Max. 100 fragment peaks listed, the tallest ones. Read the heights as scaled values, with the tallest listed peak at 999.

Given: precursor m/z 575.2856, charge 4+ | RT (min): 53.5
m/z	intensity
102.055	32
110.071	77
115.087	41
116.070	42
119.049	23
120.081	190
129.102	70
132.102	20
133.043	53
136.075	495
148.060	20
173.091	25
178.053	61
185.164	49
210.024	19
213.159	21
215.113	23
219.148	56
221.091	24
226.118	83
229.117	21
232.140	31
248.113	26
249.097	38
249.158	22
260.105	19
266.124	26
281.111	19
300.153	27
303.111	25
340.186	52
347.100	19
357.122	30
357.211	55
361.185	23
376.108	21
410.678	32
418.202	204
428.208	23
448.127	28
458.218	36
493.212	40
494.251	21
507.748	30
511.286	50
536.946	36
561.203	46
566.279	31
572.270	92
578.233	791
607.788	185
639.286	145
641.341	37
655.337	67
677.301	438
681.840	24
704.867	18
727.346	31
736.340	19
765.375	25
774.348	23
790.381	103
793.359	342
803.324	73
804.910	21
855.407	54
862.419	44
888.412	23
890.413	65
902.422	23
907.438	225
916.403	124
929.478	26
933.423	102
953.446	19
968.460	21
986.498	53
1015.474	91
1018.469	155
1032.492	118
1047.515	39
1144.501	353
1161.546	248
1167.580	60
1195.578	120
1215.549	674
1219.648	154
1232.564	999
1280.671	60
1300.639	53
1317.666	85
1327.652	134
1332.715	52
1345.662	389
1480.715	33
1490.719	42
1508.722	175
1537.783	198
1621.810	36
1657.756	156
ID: QHLC[Carbamidomethyl]GSHLVEALYLVC[Carbamidomethyl]GERG [0.99]
Molecular formula: C98H156N30O30S2
Matched intensity: 62%
Bond coverage: 13 of 19
Neutral mass: 2297.113 Da
Peaks accounted for: immonium E = 102.06; immonium H = 110.07; immonium C(cam) = 133.04; immonium Y = 136.08; int(LV-28) = 185.16; int(LV) = 213.16; y2-17 = 215.11; int(VE) = 229.12; y2 = 232.14; b2-18 = 248.11; b2-17 = 249.10; int(VC[Carbamidomethyl]) = 260.11; b2 = 266.12; y5-17(2+) = 281.11; int(VEA) = 300.15; int(C[Carbamidomethyl]GE) = 347.10; y3 = 361.19; b7(2+) = 410.68; y4 = 418.20; b8-18(2+) = 458.22; b9-18(2+) = 507.75; y5-17 = 561.20; b10-18(2+) = 572.27; y5 = 578.23; b11-18(2+) = 607.79; y6 = 677.30; y7 = 790.38; b7-17 = 803.32; b8-17 = 916.40; b8 = 933.42; y8 = 953.45; b9-17 = 1015.47; b9 = 1032.49; b10 = 1161.55; b11-17 = 1215.55; b11 = 1232.56; a12 = 1317.67; b12-18 = 1327.65; b12 = 1345.66; a13 = 1480.72; b13-18 = 1490.72; b13 = 1508.72; b14 = 1621.81

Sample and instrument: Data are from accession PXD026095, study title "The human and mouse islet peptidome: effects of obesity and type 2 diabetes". Organisms in this study: Homo sapiens and Mus musculus. Enzyme: none (no digestion step). The mass spectrometer was Q Exactive.